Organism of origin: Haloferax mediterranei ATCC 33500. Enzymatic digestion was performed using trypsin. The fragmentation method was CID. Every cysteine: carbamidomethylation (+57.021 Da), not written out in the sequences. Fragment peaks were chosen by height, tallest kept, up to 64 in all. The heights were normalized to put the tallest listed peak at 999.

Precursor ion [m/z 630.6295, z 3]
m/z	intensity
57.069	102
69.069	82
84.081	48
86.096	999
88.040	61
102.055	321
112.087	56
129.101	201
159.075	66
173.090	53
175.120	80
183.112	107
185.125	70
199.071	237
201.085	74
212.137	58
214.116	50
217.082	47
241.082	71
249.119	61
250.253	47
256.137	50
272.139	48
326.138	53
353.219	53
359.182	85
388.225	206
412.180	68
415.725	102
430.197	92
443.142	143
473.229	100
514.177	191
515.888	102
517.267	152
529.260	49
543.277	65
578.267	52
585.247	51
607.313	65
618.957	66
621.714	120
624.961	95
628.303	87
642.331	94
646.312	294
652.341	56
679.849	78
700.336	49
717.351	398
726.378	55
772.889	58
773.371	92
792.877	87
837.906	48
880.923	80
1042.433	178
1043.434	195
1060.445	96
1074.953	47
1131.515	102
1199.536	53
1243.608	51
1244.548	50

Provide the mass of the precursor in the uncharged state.
1888.867 Da = 3 × (m/z − 1.00728).

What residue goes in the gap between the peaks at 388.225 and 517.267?
With a residue mass of 129.043, glutamate (E) matches the gap of 129.042.

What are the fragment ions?
175.120 y1 +R, 388.225 y3 +VN, 517.267 y4 +E, 646.312 y5 +E, 717.351 y6 +A, 359.182 y6^2+, 415.725 y7^2+ +I, 473.229 y8^2+ +D, 1131.515 y10 +GE, 679.849 y12^2+ +VK, 772.889 y14^2+ +DA, 880.923 y16^2+ +SE, 217.082 b2 +ES, 1060.445 b10, 1244.548 b12 +IA, 272.139 y2-17, 628.303 y5-18, 700.336 y6-17, 199.071 b2-18, 443.142 b4-18, 514.177 b5-18, 1042.433 b10-18, 1043.434 b10-17, 578.267 b11-18^2+, 102.055 a1, 624.961 precursor-17^3+, 201.085 AE internal, 214.116 VN internal, 84.081 imm(K-17), 86.096 imm(L/I), 88.040 imm(D), 112.087 imm(R-17)

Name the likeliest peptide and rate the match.
ESEDAVKGEDIAEEVNR
Est. probability: 99%

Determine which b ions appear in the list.
b2, b10 and b12.

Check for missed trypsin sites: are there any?
1 skipped, after K7.

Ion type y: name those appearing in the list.
y1, y3, y4, y5, y6, y7, y8, y10, y12, y14 and y16.